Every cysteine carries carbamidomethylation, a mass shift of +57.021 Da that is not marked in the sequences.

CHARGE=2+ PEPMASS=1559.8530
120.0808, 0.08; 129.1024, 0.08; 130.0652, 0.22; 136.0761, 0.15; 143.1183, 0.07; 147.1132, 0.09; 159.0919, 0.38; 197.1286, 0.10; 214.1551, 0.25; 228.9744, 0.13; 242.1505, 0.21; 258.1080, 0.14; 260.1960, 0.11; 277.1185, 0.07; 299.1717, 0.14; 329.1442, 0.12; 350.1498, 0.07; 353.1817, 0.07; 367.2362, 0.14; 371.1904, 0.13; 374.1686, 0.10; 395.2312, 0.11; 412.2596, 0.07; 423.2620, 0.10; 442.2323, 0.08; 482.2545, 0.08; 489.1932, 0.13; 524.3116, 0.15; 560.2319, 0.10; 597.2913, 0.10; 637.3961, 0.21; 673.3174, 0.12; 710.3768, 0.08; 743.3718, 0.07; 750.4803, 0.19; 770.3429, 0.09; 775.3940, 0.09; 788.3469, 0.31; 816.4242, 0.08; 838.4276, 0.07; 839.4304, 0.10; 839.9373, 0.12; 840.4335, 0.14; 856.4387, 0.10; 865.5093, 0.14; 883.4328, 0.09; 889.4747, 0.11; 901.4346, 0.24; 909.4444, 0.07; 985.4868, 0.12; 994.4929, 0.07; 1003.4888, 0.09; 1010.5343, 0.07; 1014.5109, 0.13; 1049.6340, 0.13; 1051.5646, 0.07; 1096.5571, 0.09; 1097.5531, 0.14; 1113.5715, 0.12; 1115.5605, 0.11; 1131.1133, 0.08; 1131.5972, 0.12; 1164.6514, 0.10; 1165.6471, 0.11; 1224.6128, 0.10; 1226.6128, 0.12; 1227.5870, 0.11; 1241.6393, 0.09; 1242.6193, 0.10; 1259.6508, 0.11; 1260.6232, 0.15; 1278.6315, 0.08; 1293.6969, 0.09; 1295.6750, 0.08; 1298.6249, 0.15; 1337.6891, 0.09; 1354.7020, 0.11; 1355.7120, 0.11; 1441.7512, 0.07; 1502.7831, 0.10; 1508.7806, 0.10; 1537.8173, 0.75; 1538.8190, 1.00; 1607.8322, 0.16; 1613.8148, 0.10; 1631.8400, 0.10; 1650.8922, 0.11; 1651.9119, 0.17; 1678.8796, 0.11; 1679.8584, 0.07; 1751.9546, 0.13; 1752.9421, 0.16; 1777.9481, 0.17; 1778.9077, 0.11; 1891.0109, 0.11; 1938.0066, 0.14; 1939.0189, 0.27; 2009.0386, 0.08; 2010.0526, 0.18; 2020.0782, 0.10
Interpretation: EAQIEEEQ[Deamidated]IRAPIVAVLEQLQEAALITI - fair, 70%
Precursor neutral mass: 3117.691 Da
Interpreted peaks:
mz,ion
329.1442,b3
442.2323,b4
839.9373,b15++
840.4335,b15++ 13C
889.4747,b16++
1010.5343,b18++
1131.1133,b20++
1227.5870,b10
1259.6508,b22++
1298.6249,b11
1508.7806,b13
1607.8322,b14
1678.8796,b15
1777.9481,b16
1891.0109,b17
2020.0782,b18

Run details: Sample details: organism: Metallosphaera javensis; material: whole cells; treatment: none (host monoculture). Peptides were generated by digestion with trypsin. Acquired on Orbitrap Exploris 480 with HCD.